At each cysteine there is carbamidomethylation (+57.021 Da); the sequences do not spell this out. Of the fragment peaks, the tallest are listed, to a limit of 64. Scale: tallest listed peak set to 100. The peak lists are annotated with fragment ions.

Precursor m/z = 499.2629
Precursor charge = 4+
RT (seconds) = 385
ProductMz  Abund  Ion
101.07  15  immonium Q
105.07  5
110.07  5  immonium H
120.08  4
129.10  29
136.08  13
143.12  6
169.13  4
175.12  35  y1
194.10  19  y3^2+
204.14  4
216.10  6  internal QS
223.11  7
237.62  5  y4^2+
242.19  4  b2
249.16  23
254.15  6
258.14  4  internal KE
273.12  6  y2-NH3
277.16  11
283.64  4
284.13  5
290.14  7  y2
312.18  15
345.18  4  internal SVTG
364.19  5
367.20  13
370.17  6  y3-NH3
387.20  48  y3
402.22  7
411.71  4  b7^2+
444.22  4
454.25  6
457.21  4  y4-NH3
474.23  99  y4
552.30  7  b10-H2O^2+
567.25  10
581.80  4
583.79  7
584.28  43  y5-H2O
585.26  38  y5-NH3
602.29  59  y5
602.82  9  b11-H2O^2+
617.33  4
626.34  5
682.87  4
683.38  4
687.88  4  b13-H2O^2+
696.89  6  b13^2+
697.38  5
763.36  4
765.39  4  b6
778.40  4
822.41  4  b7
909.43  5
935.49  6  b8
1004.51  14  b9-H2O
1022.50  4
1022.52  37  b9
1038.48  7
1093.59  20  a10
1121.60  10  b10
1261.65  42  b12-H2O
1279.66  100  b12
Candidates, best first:
#1 LKEEQHGISVTGLQSPDR	firm
Monoisotopic mass: 1993.0229 Da; Share of listed intensity explained: 74%; Observed mass: 1993.022 Da

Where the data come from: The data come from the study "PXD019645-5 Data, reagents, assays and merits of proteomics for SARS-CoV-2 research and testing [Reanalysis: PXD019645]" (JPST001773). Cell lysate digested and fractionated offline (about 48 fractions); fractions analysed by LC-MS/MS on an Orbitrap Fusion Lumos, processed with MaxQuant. The proteins were cleaved with trypsin. Which instrument? Orbitrap Fusion Lumos.